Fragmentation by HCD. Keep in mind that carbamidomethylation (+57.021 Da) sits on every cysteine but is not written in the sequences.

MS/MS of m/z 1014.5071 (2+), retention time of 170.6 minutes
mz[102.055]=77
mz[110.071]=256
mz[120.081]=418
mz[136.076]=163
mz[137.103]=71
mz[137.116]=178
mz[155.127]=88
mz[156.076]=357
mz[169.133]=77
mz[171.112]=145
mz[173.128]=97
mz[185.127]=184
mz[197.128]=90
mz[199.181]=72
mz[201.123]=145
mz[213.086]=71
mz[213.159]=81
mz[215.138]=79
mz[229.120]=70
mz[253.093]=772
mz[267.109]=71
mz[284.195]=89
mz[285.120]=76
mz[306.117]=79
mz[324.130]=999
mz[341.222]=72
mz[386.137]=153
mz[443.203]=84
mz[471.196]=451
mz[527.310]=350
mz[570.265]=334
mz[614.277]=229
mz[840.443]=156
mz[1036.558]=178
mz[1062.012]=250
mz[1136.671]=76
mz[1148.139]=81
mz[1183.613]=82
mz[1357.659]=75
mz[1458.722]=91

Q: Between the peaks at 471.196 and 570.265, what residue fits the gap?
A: The gap amounts to 99.069; the matching residue is valine (V) at residue mass 99.068.

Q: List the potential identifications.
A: DHAFVTSSFPVILSIEEH 99%

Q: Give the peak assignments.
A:
mz,ion
102.055,E immonium
110.071,H immonium
120.081,F immonium
156.076,y1+
169.133,internal PV-CO
173.128,internal VT-CO
197.128,internal PV
201.123,internal VT
213.159,internal VI
253.093,b2+
267.109,y2-H2O+
285.120,y2+
306.117,b3-H2O+
324.130,b3+
443.203,a4+
471.196,b4+
570.265,b5+
614.277,y5+
840.443,y7+
1036.558,y9+
1183.613,y10+
1458.722,y13+

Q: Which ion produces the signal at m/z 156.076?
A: Identity of m/z 156.076: y1+ - the last residue (H), charge 1+.

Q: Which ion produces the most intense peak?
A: Ion: b3+. m/z: 324.130. Corresponds to the first 3 residues (DHA), charge 1+.

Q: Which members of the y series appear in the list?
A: y1, y2, y5, y7, y9, y10 and y13.

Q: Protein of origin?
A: 1-phosphatidylinositol 4,5-bisphosphate phosphodiesterase gamma-2 (PLCG2, P16885), residues 391 to 408.